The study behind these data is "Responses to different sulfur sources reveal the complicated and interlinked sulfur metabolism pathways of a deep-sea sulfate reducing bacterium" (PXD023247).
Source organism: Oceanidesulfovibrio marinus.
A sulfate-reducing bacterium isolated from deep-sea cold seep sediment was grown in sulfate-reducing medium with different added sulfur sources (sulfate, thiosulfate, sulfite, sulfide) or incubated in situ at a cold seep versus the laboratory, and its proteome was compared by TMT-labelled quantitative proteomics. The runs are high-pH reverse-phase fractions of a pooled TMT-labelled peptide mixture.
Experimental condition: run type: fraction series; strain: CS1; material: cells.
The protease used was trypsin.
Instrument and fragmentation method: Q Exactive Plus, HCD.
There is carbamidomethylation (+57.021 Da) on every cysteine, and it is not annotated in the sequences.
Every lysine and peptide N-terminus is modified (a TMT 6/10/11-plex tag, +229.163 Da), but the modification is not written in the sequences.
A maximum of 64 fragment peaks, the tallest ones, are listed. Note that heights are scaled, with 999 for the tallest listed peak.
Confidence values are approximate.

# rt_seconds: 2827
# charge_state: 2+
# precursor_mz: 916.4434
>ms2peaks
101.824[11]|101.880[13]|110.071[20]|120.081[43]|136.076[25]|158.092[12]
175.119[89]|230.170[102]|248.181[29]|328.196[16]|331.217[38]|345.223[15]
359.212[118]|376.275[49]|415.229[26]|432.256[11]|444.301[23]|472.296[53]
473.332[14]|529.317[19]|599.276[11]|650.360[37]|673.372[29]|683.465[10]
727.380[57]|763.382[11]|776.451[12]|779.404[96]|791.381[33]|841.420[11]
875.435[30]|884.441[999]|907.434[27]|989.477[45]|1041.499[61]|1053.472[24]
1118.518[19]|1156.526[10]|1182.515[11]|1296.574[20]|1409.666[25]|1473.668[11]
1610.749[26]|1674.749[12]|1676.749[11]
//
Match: ELGM[Oxidation]DFDEFASGLR 0.99
Matched intensity: 86%
Backbone bonds with an ion: 10 of 13
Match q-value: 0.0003
Protein's organism: Oceanidesulfovibrio marinus
Fragment ions:
120.08 → imm. F
158.09 → y1-NH3+
175.12 → y1+
230.17 → whole tag
328.20 → y3-NH3+
331.22 → a1+
345.22 → y3+
359.21 → b1+
415.23 → y4-NH3+
432.26 → y4+
444.30 → a2+
472.30 → b2+
529.32 → b3+
650.36 → y6+
727.38 → b5-CH4SO+
763.38 → a5+
779.40 → y7+
791.38 → b5+
884.44 → precursor-CH4SO++
907.43 → precursor-H2O++
989.48 → b7-CH4SO+
1041.50 → y9+
1053.47 → b7+
1118.52 → b8-CH4SO+
1156.53 → y10+
1182.52 → b8+
1409.67 → y13-CH4SO+
1473.67 → y13+